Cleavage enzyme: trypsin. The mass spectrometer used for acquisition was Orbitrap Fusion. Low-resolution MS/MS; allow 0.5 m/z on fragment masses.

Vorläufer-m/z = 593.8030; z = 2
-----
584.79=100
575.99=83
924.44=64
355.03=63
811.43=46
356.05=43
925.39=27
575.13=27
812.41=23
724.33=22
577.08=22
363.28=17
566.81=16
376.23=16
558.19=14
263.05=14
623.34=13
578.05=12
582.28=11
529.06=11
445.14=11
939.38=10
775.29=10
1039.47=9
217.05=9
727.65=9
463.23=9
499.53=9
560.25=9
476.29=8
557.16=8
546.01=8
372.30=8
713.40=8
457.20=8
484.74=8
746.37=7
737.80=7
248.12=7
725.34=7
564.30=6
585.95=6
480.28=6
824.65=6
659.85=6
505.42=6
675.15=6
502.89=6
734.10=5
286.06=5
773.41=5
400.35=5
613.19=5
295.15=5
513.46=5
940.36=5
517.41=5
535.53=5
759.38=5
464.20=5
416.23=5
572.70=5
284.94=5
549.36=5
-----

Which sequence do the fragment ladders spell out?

The 2+ precursor at m/z 593.8030 corresponds to a neutral mass of 1185.591 Da.

Take water plus a proton (19.018) as the start and read the y series from the C-terminus:
y2 248.12: +229.10 = tentatively D + N, or K/Q + T, order unknown
y3 363.28: +115.16 = D
y4 476.29: +113.01 = L/I
y5 623.34: +147.05 = F
y6 724.33: +100.99 = T
y7 811.43: +87.10 = S
y8 924.44: +113.01 = L/I
y9 1039.47: +115.03 = D
Gap from the last y ion to MH+: 147.13 = F

From the N-terminus, the b series, with one proton (1.007) as its origin:
b2 263.05: +262.04 = tentatively D + F, or D + M(+15.99), or M + M, or V + Y, order unknown
b3 376.23: +113.18 = L/I
b4 463.23: +87.00 = S
b5 564.30: +101.07 = T
b ion 939.38: +375.08 = a gap (residues unknown)
From: last b ion; to: whole peptide (MH+ - H2O); difference: 229.21 = tentatively D + N, or K/Q + T, order unknown

What the steps support is FDLSTFLD<gap 229.10>; they leave the rest open. I and L are not distinguished.

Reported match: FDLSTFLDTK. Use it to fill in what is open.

TK accounts for the 229.10 gap (calc. 229.143).
Peptide mass: 1185.592 Da (calculated).

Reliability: 99%
Peak assignments:
* 248.12 = y2
* 363.28 = y3
* 476.29 = y4
* 623.34 = y5
* 724.33 = y6
* 811.43 = y7
* 924.44 = y8
* 1039.47 = y9
* 263.05 = b2
* 376.23 = b3
* 463.23 = b4
* 564.30 = b5
* 939.38 = b8
* 445.14 = b4-H2O
* 584.79 = p-H2O^2
* 725.34 = y6 13C
* 812.41 = y7 13C
* 925.39 = y8 13C
* 940.36 = b8 13C